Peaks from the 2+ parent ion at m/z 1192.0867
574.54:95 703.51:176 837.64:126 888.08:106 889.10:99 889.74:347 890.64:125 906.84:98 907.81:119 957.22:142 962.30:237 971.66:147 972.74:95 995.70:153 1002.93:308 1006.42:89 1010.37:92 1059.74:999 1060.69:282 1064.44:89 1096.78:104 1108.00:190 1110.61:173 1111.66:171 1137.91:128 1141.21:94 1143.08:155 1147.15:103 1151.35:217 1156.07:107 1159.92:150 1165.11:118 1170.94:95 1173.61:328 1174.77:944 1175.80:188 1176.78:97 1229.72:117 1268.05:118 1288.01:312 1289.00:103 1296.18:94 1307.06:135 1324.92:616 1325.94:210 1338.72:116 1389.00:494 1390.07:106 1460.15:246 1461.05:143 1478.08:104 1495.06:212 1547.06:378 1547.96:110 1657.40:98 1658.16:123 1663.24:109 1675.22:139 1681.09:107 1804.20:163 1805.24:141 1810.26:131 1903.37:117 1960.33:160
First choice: YPYGVEQSATLDGLSVEQIDAK (very high, 99%)
PTMs: none
Formula: C105H163N25O38
Intensity explained: 67%
Bond coverage: 14 of 21
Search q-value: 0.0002
Taxon: Selaginella moellendorffii
Precursor neutral mass: 2382.159 Da
What each peak is: [(1059.74, "y10+"), (1174.77, "y11+"), (1324.92, "b12+"), (1389.00, "y13+"), (1547.06, "y15+"), (889.74, "y8+"), (1288.01, "y12+"), (1002.93, "y9+"), (1060.69, "y10+ isotope"), (1460.15, "y14+"), (1495.06, "b14+"), (1325.94, "b12+ isotope"), (1175.80, "y11+ isotope"), (703.51, "y6+"), (1804.20, "y17+"), (1960.33, "y19+"), (995.70, "b9+"), (1461.05, "y14+ isotope"), (1805.24, "y17+ isotope"), (1675.22, "y16+"), (1810.26, "b17+"), (837.64, "b7+"), (890.64, "y8+ isotope"), (1658.16, "y16-NH3+"), (907.81, "b8-NH3+"), (1903.37, "y18+"), (1547.96, "y15+ isotope"), (1681.09, "b16+"), (1390.07, "y13+ isotope"), (1478.08, "b14-NH3+"), (1096.78, "b10+"), (1289.00, "y12+ isotope"), (906.84, "b8-H2O+"), (574.54, "y5+")]

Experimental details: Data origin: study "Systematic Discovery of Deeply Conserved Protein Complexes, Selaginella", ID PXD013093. The material is from Selaginella moellendorffii. Conditions of this sample: run type: fraction series; material: green tissue; extract: native protein extract, size exclusion chromatography; fraction: SEC fraction 05. The proteins had been digested by trypsin. Measured on Orbitrap Fusion Lumos. The fragment scans are low resolution (about ±0.5 m/z).